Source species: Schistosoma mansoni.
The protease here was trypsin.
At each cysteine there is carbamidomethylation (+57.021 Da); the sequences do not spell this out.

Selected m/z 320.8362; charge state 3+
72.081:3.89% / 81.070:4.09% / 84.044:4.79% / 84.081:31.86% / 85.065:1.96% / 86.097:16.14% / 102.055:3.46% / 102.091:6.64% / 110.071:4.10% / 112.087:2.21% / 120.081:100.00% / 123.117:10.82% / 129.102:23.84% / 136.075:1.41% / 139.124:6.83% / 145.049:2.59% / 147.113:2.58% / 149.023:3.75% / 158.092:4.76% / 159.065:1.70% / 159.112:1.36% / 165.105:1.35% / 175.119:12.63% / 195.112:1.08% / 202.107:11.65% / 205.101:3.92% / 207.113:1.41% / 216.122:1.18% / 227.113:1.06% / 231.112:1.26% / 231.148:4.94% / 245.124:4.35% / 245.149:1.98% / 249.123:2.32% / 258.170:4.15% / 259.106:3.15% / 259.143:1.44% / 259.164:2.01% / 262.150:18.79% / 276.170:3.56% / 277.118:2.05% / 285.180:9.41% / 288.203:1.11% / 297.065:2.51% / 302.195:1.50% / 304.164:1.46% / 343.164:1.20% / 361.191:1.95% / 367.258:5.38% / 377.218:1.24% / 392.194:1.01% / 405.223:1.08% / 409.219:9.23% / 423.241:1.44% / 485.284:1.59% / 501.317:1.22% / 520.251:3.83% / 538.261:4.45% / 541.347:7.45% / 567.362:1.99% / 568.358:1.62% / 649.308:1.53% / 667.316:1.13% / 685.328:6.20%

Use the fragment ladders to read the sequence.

The neutral mass calculated from the precursor m/z 320.8362 and charge 3+ is 959.487 Da.

y series, read from the C-terminus, beginning at water plus a proton (19.018):
y1 175.119: +156.101 = R
y2 262.150: +87.031 = S
y3 409.219: +147.069 = F
y4 538.261: +129.042 = E
y5 685.328: +147.067 = F
Spacing between the final y ion and MH+: 275.17 = a gap that fits F + K (order open)

We read the b series from the N-terminus, starting from a proton (1.007):
b2 276.170: +275.163 = a gap that fits F + K (order open)
b3 423.241: +147.071 = F

From these steps alone: [275.163 Da]FEFSR.

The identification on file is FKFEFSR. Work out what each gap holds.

275.163: FK, 275.163 by calculation
Its calculated mass is 959.487 Da, and the precursor gives 959.487.

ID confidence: 0.99
Fragment annotation: 84.044: imm. E-H2O, 84.081: imm. K-NH3, 102.055: imm. E, 112.087: imm. R-NH3, 120.081: imm. F, 158.092: y1-NH3, 175.119: y1, 245.124: y2-NH3, 249.123: internal-FE-CO, 259.106: internal-FE-H2O, 259.143: b2-NH3, 262.150: y2, 276.170: b2, 277.118: internal-FE, 343.164: y5++, 392.194: y3-NH3, 405.223: b3-H2O, 409.219: y3, 423.241: b3, 520.251: y4-H2O, 538.261: y4, 667.316: y5-H2O, 685.328: y5